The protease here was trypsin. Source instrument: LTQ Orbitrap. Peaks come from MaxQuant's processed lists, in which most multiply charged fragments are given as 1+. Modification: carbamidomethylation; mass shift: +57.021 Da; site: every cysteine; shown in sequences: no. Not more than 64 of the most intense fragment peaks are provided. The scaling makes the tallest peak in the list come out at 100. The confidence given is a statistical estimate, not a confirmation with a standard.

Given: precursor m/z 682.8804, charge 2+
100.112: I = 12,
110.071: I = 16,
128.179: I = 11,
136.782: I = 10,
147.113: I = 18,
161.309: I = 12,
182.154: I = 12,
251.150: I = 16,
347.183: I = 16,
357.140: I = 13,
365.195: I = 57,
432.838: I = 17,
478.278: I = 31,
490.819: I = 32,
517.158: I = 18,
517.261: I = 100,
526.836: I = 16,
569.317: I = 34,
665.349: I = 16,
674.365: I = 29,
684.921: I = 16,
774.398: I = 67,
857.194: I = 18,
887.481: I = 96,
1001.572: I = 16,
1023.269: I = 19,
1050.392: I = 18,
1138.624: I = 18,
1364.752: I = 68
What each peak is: 517.261 -> y5, 887.481 -> y9, 1364.752 -> prec, 774.398 -> y8, 365.195 -> b3, 569.317 -> y11++, 478.278 -> b4, 674.365 -> prec-NH3++, 147.113 -> y1, 251.150 -> internal HL, 347.183 -> b3-H2O, 110.071 -> imm(H)
Hits:
#1 LNHLLSAVPTGDK (confidence 0.99)
Chemical formula: C60H101N17O19
Calculated mass: 1363.7460 Da
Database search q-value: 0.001
Protein: Major outer sheath protein (TDE_0405, F7IWF6)
Protein's organism: Treponema denticola
Observed mass: 1363.746 Da